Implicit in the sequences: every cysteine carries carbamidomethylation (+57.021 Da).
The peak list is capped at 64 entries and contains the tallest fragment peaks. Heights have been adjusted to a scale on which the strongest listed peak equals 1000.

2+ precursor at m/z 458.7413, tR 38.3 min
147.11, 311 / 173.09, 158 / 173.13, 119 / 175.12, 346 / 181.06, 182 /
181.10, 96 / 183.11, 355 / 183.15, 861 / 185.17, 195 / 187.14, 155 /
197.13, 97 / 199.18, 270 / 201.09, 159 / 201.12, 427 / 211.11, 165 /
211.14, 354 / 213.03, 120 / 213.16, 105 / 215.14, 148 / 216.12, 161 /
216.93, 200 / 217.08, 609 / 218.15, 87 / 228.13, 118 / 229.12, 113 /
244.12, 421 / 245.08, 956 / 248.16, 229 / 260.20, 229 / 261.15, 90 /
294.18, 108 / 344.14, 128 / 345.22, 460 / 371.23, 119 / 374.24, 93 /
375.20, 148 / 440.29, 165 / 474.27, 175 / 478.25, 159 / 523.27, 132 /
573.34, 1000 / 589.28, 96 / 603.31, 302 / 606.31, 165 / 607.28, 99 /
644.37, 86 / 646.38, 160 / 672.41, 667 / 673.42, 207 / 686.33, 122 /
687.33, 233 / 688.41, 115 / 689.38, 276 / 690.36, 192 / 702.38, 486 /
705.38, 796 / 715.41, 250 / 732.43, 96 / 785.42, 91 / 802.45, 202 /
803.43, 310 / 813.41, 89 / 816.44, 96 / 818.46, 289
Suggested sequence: DEVIDAVR, 0.95
Modified residues: none; Explained intensity: 26%; Backbone bonds with an ion: 4 of 7; Source protein: Collagen alpha-1(XIV) chain (COL14A1, E1BA17); Position in protein: 227-234; Organism: Bos taurus; Precursor neutral mass: 915.468 Da; Residues the ladder does not order: D1-E2, I4-D5, A6-V7
Fragment matches: y_5 at 573.34; b_2 at 245.08; y_6 at 672.41; a_2 at 217.08; y_3 at 345.22; y_1 at 175.12; b_3 at 344.14

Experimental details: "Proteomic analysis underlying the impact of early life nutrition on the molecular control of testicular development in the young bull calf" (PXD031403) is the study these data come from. Species: Bos taurus. Sample details: material: testes parenchyma. The protease used was trypsin. How were the spectra acquired? On Q Exactive, using HCD.